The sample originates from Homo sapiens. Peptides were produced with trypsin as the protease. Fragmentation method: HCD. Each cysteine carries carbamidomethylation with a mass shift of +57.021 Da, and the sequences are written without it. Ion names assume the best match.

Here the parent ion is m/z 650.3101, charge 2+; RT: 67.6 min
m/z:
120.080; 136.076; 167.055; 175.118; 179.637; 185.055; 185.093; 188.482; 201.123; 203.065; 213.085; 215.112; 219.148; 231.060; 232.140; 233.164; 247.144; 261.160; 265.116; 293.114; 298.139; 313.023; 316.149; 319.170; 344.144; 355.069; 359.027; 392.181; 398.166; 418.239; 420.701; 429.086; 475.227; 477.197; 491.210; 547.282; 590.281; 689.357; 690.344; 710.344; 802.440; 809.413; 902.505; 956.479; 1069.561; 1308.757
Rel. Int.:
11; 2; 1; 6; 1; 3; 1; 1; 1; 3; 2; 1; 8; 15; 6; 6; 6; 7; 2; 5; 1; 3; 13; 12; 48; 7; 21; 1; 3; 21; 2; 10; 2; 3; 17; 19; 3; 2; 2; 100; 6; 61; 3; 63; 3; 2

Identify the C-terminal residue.
Residue: arginine (R).

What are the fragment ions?
175.118 -> y1; 232.140 -> y2; 319.170 -> y3; 418.239 -> y4; 547.282 -> y5; 710.344 -> y6; 809.413 -> y7; 956.479 -> y8; 1069.561 -> y9; 231.060 -> b2; 344.144 -> b3; 491.210 -> b4; 590.281 -> b5; 215.112 -> y2-NH3; 203.065 -> a2; 316.149 -> a3; 219.148 -> int. FV-CO; 233.164 -> int. IF-CO; 247.144 -> int. FV; 261.160 -> int. IF; 265.116 -> int. YE-CO; 293.114 -> int. YE; 392.181 -> int. VYE; 120.080 -> imm(F); 136.076 -> imm(Y)

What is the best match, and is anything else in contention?
DDIFVYEVSGR (confidence 0.99)